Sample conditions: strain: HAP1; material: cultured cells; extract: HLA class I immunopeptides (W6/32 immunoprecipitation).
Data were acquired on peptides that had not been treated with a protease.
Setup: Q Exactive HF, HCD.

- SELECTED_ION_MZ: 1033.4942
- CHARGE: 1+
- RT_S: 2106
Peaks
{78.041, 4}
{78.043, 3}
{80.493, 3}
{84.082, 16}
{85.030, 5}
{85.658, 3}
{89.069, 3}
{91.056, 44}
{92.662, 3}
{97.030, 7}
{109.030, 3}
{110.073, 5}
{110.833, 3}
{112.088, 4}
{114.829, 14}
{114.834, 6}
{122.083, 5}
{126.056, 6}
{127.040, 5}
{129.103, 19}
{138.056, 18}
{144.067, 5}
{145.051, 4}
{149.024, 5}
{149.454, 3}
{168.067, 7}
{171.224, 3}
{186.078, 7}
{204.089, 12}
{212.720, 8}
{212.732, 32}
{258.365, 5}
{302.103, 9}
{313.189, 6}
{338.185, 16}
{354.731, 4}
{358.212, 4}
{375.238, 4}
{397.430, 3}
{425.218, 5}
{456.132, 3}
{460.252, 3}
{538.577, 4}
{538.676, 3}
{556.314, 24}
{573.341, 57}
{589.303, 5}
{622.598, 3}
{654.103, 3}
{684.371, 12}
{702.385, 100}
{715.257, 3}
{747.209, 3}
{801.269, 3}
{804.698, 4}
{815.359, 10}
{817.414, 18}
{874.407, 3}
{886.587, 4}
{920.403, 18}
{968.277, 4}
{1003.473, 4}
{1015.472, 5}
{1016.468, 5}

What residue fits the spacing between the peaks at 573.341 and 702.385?
Here the gap is 129.044, a match for glutamate (E) with its residue mass of 129.043.

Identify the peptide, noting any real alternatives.
SEDEPTRSL
Chance of being right: 99%

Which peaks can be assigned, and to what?
375.238  y3
573.341  y5
702.385  y6
817.414  y7
815.359  b7
556.314  y5-NH3
684.371  y6-H2O
1015.472  parent-H2O
1016.468  parent-NH3
112.088  imm. R-NH3

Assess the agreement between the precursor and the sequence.
By calculation the m/z is 1033.4796, which means an error of +14.1 ppm.

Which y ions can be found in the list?
y3, y5, y6 and y7.